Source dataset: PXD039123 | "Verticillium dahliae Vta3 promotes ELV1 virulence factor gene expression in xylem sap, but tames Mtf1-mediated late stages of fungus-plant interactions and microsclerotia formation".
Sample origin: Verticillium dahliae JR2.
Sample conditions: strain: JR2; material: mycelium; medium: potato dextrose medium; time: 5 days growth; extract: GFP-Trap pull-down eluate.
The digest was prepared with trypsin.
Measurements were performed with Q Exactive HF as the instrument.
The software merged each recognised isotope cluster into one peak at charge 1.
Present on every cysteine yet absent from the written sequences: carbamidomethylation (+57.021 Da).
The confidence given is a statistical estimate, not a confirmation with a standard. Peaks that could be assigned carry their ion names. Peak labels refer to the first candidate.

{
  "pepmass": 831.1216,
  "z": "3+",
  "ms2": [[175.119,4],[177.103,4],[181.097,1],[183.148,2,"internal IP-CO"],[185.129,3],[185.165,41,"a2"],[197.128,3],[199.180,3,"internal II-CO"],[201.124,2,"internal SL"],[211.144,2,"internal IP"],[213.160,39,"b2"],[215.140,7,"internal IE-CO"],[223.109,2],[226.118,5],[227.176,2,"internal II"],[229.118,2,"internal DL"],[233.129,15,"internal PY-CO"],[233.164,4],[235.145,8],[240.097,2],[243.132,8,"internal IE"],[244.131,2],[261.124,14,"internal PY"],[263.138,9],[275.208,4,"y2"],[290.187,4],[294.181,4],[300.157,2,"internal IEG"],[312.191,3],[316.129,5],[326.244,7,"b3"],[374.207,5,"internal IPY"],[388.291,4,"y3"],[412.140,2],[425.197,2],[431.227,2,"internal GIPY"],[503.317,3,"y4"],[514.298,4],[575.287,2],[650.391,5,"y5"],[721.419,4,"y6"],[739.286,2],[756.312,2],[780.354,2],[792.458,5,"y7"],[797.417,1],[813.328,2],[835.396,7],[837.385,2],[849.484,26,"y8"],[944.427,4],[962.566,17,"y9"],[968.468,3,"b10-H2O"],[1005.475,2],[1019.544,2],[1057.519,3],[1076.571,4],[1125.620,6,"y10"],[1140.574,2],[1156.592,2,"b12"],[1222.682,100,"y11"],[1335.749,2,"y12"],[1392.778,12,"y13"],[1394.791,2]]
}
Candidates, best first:
  VIIEGSNGESLGIPYLGAAFDLKK [0.99]
Modifications: none | Molecular formula: C114H183N27O35 | Theoretical neutral mass: 2490.3370 Da | Explained intensity: 76% | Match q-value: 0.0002